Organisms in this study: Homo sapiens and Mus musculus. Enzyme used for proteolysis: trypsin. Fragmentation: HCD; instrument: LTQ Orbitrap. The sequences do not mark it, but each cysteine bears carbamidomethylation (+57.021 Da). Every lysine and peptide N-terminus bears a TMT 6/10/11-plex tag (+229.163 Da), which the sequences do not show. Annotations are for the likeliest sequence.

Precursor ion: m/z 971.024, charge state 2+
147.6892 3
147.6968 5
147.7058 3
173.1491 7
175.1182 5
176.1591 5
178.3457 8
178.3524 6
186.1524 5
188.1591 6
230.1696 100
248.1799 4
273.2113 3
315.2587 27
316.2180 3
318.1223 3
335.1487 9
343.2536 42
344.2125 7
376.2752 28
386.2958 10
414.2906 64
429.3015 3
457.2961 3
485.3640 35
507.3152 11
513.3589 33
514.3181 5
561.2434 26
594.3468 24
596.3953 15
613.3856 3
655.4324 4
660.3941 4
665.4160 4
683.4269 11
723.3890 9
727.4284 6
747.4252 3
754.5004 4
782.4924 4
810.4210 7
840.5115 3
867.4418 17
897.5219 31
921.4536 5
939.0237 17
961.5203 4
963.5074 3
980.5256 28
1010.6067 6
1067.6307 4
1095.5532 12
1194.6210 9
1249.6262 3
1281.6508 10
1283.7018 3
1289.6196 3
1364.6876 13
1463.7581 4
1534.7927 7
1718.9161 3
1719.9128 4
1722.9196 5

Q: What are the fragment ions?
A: 230.1696 (intact tag), 315.2587 (a1), 343.2536 (b1), 376.2752 (y1), 386.2958 (a2), 414.2906 (b2), 485.3640 (a3), 507.3152 (y2), 513.3589 (b3), 594.3468 (y3), 596.3953 (b4-CH4SO), 660.3941 (b4), 683.4269 (b5-CH4SO), 723.3890 (y4), 747.4252 (b5), 782.4924 (b6-CH4SO), 810.4210 (y5), 867.4418 (y6), 897.5219 (b7-CH4SO), 939.0237 (precursor-CH4SO(2+)), 961.5203 (b7), 963.5074 (y7-NH3), 980.5256 (y7), 1010.6067 (b8-CH4SO), 1067.6307 (b9-CH4SO), 1095.5532 (y8), 1194.6210 (y9), 1281.6508 (y10), 1283.7018 (b11-CH4SO), 1364.6876 (y11-CH4SO), 1463.7581 (y12-CH4SO), 1534.7927 (y13-CH4SO)

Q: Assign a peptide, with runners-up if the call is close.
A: LAVM(+15.99)SVDLGSESMK (confidence 0.99)

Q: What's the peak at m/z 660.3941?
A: That's b4 at m/z 660.3941, in other words the first 4 residues (LAVM), charge 1+.